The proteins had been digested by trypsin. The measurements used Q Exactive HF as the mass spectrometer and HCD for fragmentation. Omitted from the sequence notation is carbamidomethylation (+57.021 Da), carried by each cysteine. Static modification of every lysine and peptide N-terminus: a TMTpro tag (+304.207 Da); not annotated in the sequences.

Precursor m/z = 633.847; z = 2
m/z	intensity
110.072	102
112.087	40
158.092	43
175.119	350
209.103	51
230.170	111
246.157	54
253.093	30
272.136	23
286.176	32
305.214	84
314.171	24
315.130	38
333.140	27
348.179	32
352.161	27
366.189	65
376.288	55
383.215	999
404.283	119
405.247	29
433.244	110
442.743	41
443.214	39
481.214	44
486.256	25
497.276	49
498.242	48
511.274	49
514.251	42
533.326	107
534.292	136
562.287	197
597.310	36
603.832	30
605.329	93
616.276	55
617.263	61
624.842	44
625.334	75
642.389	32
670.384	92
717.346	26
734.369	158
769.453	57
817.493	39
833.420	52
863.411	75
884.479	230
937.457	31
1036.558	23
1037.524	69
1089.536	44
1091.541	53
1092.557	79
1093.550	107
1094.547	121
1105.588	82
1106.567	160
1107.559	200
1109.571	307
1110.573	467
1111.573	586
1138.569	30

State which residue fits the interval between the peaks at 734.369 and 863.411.
The observed gap, 129.042, agrees with the residue mass of glutamate (E), 129.043.

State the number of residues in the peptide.
A total of 8 residues.

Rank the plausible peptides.
1. VEHVDHAR (99%)

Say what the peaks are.
175.119 -> y1, 246.157 -> y2, 383.215 -> y3, 498.242 -> y4, 597.310 -> y5, 734.369 -> y6, 863.411 -> y7, 404.283 -> b1, 533.326 -> b2, 670.384 -> b3, 769.453 -> b4, 884.479 -> b5, 442.743 -> b5(2+), 511.274 -> b6(2+), 158.092 -> y1-NH3, 366.189 -> y3-NH3, 481.214 -> y4-NH3, 717.346 -> y6-NH3, 376.288 -> a1, 642.389 -> a3, 624.842 -> p-H2O(2+), 625.334 -> p-NH3(2+), 209.103 -> int HA, 253.093 -> int DH, 352.161 -> int HVD, 110.072 -> H immonium, 112.087 -> R-NH3 immonium, 305.214 -> cleaved tag

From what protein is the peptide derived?
Monodehydroascorbate reductase 2 (MDAR2, Q93WJ8), residues 313 to 320; it is shared, with other genes numbering 7.

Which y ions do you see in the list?
y1, y2, y3, y4, y5, y6 and y7.

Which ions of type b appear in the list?
b1, b2, b3, b4, b5 and b6.

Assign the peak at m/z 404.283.
The signal at m/z 404.283 is annotated b1: the first residue (V), charge 1+.